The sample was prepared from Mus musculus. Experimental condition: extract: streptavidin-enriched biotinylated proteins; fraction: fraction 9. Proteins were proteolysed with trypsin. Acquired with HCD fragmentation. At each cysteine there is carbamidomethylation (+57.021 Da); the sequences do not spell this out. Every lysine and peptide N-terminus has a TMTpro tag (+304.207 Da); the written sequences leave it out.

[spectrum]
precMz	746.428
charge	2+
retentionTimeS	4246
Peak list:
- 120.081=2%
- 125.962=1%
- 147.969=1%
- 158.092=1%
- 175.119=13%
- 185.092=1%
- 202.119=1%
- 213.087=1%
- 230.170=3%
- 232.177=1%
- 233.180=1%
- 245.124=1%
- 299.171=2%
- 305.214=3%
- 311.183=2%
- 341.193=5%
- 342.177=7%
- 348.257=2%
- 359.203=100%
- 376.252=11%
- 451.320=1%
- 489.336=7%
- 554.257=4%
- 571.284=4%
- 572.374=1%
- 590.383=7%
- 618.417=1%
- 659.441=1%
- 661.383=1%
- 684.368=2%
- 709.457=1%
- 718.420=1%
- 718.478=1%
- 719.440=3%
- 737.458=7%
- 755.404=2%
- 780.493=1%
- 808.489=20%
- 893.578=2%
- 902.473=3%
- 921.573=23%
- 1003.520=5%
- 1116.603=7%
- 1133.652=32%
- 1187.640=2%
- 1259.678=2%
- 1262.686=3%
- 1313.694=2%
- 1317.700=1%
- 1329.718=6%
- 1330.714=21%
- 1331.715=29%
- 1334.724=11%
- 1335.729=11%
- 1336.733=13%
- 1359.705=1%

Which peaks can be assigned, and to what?
175.119 -> y1 +R, 359.203 -> y3 +PS, 571.284 -> y5 +PD, 684.368 -> y6 +L, 755.404 -> y7 +A, 902.473 -> y8 +F, 1003.520 -> y9 +T, 1116.603 -> y10 +L, 376.252 -> b1 +A, 489.336 -> b2 +L, 590.383 -> b3 +T, 737.458 -> b4 +F, 808.489 -> b5 +A, 921.573 -> b6 +L, 1133.652 -> b8 +PD, 158.092 -> y1-NH3, 245.124 -> y2-NH3, 341.193 -> y3-H2O, 342.177 -> y3-NH3, 554.257 -> y5-NH3, 572.374 -> b3-H2O, 719.440 -> b4-H2O, 348.257 -> a1, 709.457 -> a4, 780.493 -> a5, 893.578 -> a6, 185.092 -> int(PS), 213.087 -> int(PD), 120.081 -> imm(F), 305.214 -> whole tag

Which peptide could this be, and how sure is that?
{"ALTFALPDPSR": "very strong"}

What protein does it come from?
MAP kinase-activating death domain protein (Madd, Q80U28), residues 278 to 288.

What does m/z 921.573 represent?
The identity of the m/z 921.573 peak is b6: the first 6 residues (ALTFAL), charge 1+.

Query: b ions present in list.
b1, b2, b3, b4, b5, b6 and b8.

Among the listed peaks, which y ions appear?
y1, y3, y5, y6, y7, y8, y9 and y10.